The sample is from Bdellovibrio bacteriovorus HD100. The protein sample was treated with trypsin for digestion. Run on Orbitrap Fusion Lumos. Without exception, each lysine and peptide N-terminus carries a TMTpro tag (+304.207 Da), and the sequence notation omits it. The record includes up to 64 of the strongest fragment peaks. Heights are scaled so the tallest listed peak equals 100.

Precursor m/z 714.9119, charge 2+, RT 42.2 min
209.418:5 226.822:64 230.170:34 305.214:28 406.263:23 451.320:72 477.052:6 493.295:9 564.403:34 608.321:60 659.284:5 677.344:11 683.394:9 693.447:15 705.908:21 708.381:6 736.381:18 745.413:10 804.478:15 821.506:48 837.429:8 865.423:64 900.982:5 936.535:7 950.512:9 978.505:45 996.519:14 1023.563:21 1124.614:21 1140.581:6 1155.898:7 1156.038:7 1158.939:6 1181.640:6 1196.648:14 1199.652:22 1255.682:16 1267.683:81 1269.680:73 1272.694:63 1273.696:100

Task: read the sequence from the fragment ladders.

The 2+ precursor at m/z 714.9119 corresponds to a neutral mass of 1427.809 Da.

y series, C-terminal end first, starting from the mass of water plus a proton (19.018):
y1 451.320: +432.302 = K(+304.21)
y2 564.403: +113.083 = L/I
y3 693.447: +129.044 = E
y4 821.506: +128.059 = Q
y5 936.535: +115.029 = D
y6 1023.563: +87.028 = S
Gap from the last y ion to MH+: 405.25 = T with the terminal +304.21

b series (read from the N-terminus; start 1.007, a proton):
b1 406.263: +405.256 = T with the terminal +304.21
b2 493.295: +87.032 = S
b3 608.321: +115.026 = D
b4 736.381: +128.060 = Q
b5 865.423: +129.042 = E
b6 978.505: +113.082 = L/I
Subtracting water and the last b ion from MH+: 432.30 = K(+304.21)

The match is the peptide TSDQELK. Its calculated mass is 1427.812 Da. The mass differences alone cannot distinguish L from I.

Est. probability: 99%
What each peak is: {"y1": 451.320, "y2": 564.403, "y3": 693.447, "y4": 821.506, "y5": 936.535, "y6": 1023.563, "b1": 406.263, "b2": 493.295, "b3": 608.321, "b4": 736.381, "b5": 865.423, "b6": 978.505, "y4-NH3": 804.478, "a4": 708.381, "a5": 837.429, "a6": 950.512, "prec-H2O^2": 705.908, "intact tag": 305.214}